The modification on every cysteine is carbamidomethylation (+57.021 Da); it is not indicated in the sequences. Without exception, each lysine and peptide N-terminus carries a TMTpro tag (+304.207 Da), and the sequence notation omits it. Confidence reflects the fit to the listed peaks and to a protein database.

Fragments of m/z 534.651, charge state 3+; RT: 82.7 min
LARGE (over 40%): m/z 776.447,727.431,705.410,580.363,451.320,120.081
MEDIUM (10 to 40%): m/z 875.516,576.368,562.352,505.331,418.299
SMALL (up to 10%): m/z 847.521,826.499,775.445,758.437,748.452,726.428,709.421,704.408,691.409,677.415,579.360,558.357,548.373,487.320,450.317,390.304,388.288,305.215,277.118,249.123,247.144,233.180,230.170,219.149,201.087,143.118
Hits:
- LSAEAVFEK, 99%
Modified residues: only the fixed ones | Backbone bonds with an ion: 8 of 8 | Source protein: Exopolyphosphatase PRUNE1 (Prune1, Q6AYG3) | Species: Rattus norvegicus | Measured neutral mass: 1600.931 Da | Residues the ladder does not order: none
Matched peaks:
b5 776.447
b4 705.410
imm(F) 120.081
y1 451.320
y3 727.431
y2 580.363
b3 576.368
b6 875.516
b2 505.331
b1 418.299
y2-18 562.352
int FE-28 249.123
a5 748.452
a4 677.415
b3-18 558.357
intact tag 305.215
b2-18 487.320
int FE 277.118
int VF-28 219.149
a6 847.521
y4 826.499
int AE 201.087
a3 548.373
a1 390.304
y3-18 709.421
b5-18 758.437
int VF 247.144

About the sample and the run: Sample source (organism): Rattus norvegicus. Conditions of this sample: material: hippocampus; time: young adult (8 weeks old at start); tmt mix: ethanol gavage and water gavage rats; fraction: 5. Digestion enzyme: trypsin. Data were collected on Q Exactive HF.